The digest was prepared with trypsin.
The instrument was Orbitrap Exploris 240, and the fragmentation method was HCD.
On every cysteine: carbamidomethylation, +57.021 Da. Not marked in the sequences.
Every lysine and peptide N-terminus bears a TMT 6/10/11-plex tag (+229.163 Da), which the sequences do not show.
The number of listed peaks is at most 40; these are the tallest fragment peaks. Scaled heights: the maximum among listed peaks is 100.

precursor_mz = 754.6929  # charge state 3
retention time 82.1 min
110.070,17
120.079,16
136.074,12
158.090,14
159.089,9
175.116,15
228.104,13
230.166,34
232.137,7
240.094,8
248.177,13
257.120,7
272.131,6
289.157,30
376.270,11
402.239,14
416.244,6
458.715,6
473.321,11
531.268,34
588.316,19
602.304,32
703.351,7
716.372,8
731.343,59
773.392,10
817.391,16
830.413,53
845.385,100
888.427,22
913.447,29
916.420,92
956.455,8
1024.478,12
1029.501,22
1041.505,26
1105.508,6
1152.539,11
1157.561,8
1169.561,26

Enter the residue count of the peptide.
18 residues in total.

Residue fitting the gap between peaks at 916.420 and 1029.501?
That is a gap of 113.081, so it matches leucine or isoleucine (L/I) (residue mass 113.084).

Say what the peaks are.
175.116 y1, 232.137 y2, 289.157 y3, 402.239 y4, 588.316 y5, 716.372 y6, 773.392 y7, 830.413 y8, 1105.508 y10, 416.244 b1, 531.268 b2, 602.304 b3, 731.343 b4, 845.385 b5, 916.420 b6, 1029.501 b7, 1157.561 b8, 158.090 y1-NH3, 272.131 y3-NH3, 913.447 y9-CH4SO, 1041.505 y10-CH4SO, 1169.561 y11-CH4SO, 703.351 a4, 817.391 a5, 888.427 a6, 257.120 internal QQ, 159.089 imm W, 230.166 tag ion

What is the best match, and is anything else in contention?
1. WDAENAIQQM(+15.99)GGQWLGGR	near certain

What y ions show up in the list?
y1, y2, y3, y4, y5, y6, y7, y8 and y10.

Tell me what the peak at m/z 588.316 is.
The ion y5 gives the peak at m/z 588.316; it corresponds to the last 5 residues (WLGGR), charge 1+.

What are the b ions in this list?
b1, b2, b3, b4, b5, b6, b7 and b8.